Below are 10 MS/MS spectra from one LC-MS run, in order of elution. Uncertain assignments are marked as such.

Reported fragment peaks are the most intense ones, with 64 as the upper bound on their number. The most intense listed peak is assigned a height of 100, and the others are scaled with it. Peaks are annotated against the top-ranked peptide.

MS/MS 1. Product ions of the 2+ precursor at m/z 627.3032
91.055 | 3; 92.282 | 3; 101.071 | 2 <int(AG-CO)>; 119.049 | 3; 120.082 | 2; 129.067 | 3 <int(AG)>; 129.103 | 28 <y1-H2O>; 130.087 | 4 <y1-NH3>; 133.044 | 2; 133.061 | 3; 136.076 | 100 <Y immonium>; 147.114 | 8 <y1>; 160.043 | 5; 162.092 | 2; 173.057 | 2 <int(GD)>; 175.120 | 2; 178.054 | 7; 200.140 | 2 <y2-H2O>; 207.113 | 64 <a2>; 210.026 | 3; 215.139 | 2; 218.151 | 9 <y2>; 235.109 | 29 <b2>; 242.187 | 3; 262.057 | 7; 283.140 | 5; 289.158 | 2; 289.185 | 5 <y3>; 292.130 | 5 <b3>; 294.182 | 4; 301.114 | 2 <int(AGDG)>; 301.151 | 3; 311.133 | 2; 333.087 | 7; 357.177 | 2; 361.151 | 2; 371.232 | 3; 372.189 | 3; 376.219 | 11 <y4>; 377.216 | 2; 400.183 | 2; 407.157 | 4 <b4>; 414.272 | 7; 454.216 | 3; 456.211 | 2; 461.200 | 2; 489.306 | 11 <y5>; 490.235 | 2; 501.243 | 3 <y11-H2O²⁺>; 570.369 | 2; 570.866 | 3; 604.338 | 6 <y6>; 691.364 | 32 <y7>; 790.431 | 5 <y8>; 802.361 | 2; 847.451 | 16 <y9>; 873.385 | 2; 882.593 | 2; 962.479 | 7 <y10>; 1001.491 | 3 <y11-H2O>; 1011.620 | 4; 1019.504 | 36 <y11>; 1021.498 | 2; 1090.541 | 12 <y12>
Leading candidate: YAGDGVSDLSAAK, 99%
PTMs: none
Intensity explained: 78%
Cleavages seen: 12 of 12
Observed mass: 1252.592 Da
Cleavage: one end was not made by the enzyme

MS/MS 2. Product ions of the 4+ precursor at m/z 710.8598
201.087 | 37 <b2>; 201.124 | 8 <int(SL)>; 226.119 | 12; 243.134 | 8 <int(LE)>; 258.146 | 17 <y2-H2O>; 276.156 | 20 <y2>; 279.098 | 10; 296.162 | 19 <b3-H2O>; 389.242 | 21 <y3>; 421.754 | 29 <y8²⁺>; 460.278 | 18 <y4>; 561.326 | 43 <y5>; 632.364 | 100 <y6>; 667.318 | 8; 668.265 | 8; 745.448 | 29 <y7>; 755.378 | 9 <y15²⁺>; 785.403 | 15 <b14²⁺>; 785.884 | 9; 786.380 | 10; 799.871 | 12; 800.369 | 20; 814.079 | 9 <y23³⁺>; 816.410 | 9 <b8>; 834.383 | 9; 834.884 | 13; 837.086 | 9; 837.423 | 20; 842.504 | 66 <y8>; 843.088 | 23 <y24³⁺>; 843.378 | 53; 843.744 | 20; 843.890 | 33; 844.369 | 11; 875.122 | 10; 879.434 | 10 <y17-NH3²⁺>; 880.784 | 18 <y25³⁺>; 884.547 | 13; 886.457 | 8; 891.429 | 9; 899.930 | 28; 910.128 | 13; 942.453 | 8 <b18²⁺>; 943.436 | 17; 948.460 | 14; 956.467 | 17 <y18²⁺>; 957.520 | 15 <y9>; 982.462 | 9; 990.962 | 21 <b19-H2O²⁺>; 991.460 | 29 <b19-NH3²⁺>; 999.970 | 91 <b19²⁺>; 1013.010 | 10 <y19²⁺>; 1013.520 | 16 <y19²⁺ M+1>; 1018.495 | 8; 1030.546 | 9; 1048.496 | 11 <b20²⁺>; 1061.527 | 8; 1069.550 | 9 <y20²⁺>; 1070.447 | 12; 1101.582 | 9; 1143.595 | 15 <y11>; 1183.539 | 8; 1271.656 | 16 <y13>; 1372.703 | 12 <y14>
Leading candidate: [Acetyl]-ASLSSSQLLHQHHTGAGEDPLATALEK, 65%
Observed mass: 2839.410 Da

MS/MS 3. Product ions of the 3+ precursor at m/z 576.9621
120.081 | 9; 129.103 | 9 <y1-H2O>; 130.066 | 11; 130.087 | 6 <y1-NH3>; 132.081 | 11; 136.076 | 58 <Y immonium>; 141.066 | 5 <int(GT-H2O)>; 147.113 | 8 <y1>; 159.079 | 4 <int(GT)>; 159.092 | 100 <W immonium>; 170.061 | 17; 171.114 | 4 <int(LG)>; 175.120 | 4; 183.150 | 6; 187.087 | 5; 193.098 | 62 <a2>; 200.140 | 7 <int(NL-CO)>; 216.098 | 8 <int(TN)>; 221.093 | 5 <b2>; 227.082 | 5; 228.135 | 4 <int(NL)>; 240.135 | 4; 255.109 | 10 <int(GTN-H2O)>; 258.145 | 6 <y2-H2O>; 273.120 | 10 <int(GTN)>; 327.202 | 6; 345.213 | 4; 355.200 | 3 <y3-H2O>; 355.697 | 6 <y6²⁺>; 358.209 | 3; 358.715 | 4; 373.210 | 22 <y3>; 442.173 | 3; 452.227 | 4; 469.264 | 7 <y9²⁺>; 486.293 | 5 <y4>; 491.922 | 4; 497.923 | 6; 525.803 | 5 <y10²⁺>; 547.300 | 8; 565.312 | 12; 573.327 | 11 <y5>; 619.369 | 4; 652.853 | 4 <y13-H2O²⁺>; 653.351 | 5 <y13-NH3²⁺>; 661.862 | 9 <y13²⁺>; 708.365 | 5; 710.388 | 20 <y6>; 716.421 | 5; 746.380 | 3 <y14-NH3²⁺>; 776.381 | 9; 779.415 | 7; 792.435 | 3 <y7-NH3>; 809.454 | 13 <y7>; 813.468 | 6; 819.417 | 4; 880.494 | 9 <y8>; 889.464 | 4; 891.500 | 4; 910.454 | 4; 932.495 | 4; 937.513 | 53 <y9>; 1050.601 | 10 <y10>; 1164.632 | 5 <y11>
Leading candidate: GYWGTNLGAVHSLPT[Formyl]K, 90%
PTMs: formylation on T15
Intensity explained: 73%
Cleavages seen: 12 of 15
Observed mass: 1727.864 Da

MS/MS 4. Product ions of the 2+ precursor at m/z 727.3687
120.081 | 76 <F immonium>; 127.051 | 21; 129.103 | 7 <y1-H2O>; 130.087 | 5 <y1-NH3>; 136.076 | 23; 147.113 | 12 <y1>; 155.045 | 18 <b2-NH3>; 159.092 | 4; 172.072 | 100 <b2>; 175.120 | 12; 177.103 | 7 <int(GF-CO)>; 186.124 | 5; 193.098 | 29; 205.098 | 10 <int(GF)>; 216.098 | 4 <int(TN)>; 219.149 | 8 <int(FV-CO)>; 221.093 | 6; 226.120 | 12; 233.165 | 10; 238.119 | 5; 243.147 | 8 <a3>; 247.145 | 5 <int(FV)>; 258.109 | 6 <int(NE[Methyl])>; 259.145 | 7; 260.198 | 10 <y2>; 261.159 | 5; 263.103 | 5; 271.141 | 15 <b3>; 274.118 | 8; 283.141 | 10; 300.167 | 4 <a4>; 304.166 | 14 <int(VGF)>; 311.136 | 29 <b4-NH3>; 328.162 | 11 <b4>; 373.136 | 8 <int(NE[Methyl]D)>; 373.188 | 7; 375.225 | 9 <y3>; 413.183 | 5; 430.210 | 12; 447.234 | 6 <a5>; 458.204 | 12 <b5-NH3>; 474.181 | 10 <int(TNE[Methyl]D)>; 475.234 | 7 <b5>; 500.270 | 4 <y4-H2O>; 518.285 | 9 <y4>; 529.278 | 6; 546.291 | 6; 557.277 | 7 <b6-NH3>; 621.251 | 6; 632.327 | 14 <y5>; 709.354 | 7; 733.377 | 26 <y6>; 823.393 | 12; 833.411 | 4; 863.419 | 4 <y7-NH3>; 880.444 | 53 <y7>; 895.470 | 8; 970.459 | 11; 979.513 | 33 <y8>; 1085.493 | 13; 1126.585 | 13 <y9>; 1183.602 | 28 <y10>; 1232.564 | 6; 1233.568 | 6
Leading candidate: GNVGFVFTNE[Methyl]DLK, 90%
PTMs: methylation on E10
Intensity explained: 69%
Cleavages seen: 11 of 12
Observed mass: 1452.723 Da

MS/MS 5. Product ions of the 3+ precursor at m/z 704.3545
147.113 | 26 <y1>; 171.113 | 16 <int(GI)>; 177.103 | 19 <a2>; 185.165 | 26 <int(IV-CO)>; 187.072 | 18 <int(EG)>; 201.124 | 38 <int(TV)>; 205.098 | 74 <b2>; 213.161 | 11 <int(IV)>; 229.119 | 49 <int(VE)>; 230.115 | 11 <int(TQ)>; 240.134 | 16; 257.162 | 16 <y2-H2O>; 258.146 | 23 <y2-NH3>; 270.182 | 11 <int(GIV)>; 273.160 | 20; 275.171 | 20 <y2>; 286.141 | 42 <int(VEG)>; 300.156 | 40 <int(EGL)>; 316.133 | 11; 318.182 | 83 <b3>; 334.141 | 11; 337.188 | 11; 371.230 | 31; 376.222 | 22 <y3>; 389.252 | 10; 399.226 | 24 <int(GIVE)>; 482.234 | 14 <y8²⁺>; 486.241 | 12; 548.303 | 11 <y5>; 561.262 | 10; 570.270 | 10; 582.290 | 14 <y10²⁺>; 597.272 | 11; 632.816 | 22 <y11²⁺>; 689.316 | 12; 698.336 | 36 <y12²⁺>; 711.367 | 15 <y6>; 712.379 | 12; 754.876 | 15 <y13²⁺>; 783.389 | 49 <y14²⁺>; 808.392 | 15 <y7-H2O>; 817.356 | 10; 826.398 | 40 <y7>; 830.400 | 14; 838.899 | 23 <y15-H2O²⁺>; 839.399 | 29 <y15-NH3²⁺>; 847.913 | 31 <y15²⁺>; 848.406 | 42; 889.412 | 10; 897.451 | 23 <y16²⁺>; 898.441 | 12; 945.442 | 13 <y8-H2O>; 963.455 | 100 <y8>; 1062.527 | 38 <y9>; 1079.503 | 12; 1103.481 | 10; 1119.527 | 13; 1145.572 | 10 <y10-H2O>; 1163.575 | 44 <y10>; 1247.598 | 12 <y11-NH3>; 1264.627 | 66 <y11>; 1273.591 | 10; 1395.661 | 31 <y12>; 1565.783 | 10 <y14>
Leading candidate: FGIVEGLMTTVHS[Formyl]YTATQK, 90%
PTMs: formylation on S13
Intensity explained: 80%
Cleavages seen: 16 of 18
Observed mass: 2110.042 Da

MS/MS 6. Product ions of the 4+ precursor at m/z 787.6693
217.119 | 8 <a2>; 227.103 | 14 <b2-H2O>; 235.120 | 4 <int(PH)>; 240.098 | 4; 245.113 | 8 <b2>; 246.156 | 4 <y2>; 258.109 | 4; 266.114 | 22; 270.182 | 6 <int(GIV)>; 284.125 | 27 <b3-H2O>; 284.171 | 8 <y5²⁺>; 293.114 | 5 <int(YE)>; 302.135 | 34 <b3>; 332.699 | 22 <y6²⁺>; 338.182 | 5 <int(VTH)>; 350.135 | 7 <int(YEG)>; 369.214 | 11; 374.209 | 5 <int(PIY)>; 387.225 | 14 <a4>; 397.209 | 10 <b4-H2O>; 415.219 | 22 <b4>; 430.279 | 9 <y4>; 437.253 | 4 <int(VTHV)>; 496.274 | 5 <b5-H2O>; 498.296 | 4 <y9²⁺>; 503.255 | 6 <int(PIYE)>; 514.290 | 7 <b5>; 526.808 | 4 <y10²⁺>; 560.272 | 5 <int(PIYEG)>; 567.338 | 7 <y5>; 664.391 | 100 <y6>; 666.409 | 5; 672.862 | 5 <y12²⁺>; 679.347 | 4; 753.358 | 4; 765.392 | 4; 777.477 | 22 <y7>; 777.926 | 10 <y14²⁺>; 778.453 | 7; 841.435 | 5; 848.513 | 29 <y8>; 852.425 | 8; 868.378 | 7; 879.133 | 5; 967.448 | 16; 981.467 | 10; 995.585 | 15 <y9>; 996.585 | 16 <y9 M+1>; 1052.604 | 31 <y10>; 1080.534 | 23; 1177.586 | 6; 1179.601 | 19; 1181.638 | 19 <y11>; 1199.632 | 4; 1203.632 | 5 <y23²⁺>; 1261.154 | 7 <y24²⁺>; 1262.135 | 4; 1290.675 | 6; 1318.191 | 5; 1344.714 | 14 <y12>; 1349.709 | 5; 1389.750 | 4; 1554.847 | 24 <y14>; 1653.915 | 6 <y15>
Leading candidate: [Acetyl]-TTGIVLDSGDGVTHVVPIYEGFALPHAIAR, 85%
PTMs: acetylation on the N-terminus
Intensity explained: 74%
Cleavages seen: 18 of 29
Observed mass: 3146.648 Da

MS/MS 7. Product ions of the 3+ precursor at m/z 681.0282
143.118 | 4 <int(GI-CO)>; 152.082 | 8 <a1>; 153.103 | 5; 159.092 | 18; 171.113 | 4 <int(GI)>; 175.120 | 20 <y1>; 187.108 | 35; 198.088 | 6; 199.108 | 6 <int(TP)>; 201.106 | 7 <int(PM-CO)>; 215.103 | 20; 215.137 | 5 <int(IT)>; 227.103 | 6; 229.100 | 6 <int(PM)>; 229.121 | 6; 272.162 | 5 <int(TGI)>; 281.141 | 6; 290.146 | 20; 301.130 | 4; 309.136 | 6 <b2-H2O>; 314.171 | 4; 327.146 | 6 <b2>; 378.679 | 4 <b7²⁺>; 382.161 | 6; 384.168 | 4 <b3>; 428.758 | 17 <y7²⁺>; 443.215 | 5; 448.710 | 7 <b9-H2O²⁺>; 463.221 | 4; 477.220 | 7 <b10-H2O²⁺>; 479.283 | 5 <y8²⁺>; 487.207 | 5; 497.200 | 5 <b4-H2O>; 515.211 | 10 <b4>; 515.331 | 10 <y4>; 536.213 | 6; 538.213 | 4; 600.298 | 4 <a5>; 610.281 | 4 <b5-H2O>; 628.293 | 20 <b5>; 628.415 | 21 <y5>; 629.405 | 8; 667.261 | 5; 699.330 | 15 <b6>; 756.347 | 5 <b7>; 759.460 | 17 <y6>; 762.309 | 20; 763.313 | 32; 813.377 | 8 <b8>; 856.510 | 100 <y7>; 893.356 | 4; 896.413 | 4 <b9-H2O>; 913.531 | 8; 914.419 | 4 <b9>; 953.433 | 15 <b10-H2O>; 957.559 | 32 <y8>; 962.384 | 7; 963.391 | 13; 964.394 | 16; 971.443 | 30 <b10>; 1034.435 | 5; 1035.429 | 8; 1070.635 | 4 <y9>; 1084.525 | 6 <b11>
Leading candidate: [Acetyl]-HFGMIAGGTGITPMLQVIR, 85%
PTMs: acetylation on the N-terminus
Intensity explained: 61%
Cleavages seen: 15 of 18
Observed mass: 2040.063 Da

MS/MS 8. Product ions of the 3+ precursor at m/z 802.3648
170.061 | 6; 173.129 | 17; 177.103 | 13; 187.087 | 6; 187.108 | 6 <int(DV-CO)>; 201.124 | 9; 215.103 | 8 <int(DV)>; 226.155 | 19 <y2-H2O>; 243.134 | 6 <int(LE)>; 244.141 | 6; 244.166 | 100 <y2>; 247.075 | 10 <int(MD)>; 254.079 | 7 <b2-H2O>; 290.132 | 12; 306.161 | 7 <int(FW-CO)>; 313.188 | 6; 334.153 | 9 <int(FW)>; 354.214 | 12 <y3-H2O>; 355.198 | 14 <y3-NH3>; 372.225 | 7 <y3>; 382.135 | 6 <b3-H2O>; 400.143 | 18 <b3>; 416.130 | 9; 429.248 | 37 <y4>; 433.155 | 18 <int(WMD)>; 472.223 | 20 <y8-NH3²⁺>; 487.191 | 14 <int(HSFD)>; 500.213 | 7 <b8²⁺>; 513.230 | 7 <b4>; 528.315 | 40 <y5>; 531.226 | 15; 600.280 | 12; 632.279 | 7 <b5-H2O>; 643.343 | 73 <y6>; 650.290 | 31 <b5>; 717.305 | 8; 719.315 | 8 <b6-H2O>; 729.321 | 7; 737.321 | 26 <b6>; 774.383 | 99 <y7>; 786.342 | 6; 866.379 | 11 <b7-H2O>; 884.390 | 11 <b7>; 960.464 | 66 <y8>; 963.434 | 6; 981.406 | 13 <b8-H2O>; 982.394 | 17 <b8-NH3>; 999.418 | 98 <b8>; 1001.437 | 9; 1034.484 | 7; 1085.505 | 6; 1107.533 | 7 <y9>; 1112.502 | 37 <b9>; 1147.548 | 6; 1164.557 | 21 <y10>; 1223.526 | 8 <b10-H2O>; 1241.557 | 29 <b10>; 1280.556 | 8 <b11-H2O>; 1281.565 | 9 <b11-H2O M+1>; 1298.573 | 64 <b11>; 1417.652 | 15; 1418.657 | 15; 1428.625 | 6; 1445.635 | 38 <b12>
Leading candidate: [Acetyl]-DNQLHSFDLEGFWMDVGQPK, 65%
Observed mass: 2404.073 Da

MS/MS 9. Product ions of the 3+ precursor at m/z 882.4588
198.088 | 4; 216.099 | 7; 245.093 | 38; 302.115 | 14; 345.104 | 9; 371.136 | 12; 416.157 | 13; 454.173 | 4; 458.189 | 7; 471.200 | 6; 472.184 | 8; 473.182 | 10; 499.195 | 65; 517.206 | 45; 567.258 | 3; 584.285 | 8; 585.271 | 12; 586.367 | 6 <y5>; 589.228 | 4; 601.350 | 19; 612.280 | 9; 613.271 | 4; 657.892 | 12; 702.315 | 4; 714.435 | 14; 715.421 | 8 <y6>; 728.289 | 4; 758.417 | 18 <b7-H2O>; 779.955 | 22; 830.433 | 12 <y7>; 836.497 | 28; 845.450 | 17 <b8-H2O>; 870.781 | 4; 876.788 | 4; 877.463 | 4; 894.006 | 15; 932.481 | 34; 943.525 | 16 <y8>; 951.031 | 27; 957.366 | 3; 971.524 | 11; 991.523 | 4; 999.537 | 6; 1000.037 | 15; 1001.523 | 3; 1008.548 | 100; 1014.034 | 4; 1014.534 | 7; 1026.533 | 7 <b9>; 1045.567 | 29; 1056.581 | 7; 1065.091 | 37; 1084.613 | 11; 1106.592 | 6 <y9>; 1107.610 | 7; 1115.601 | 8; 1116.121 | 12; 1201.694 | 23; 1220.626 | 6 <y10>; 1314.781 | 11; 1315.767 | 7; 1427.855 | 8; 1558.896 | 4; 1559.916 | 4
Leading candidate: IPLGFTFSYPATQNYIDEGILQR as its M+2 isotope, 90%
PTMs: none
Intensity explained: 11%
Cleavages seen: 7 of 22
Observed mass: 2644.355 Da (M+2 peak)

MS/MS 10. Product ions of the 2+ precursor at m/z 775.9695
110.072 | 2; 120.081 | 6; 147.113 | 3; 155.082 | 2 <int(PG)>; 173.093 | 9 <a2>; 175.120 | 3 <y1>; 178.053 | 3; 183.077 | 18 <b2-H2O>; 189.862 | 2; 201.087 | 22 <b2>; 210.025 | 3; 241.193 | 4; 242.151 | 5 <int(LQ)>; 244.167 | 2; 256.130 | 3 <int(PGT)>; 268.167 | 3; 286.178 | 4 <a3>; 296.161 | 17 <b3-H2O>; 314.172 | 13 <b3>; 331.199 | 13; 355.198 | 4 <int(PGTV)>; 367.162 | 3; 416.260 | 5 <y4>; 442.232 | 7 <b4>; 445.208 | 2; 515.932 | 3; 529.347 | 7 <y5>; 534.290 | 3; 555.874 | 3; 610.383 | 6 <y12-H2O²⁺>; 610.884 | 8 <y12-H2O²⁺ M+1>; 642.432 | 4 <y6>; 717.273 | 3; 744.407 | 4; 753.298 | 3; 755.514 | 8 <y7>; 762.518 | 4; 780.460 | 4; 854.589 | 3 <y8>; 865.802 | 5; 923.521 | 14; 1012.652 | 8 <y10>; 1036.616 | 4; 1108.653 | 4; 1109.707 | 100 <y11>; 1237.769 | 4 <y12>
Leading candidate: [Delta:H(2)C(2)]-SSLQPGTVLILLAGR, 90%
PTMs: an acetaldehyde adduct on the N-terminus
Intensity explained: 72%
Cleavages seen: 10 of 14
Observed mass: 1549.924 Da

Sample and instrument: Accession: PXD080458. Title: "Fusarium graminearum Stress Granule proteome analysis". Taxonomy: Fusarium graminearum. The study characterises heat shock-induced stress granule-like structures in the wheat pathogen Fusarium graminearum, using purification followed by RNA-seq and proteomics. Proteins in the stress granule-enriched fraction were compared with whole-cell lysate under heat shock to find putative stress granule components, such as the mRNA export factor FgYra1. Recorded for this sample: extract: stress granule-enriched fraction. Protein cleavage by trypsin. Instrument for these spectra: Q Exactive.